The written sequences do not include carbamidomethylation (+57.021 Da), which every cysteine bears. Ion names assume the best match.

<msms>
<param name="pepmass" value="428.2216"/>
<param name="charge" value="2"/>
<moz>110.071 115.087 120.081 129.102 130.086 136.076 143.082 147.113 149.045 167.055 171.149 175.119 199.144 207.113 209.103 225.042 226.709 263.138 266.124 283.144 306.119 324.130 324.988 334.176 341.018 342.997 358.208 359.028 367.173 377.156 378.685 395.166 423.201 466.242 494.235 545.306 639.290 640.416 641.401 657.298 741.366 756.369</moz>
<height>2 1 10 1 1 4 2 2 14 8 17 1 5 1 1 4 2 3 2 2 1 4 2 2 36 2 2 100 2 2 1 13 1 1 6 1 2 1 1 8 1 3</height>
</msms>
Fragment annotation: 263.138: y2 +PF, 334.176: y3 +A, 657.298: y6 +EGH, 756.369: y7 +V, 378.685: y7++, 199.144: b2 +VV, 639.290: y6-H2O, 171.149: a2, 110.071: imm. H, 120.081: imm. F
Rank 1: VVEGHAPF 45%

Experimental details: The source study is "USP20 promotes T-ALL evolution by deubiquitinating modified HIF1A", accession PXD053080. Organism: Homo sapiens. Experimental condition: material: cell lysate immunoprecipitate; genotype: USP20-Flag overexpression; treatment: anti-Flag (USP20-Flag) pull-down. The proteins had been digested by trypsin. The mass spectrometer was Orbitrap Exploris 480. Peaks come from MaxQuant's processed lists, in which most multiply charged fragments are given as 1+.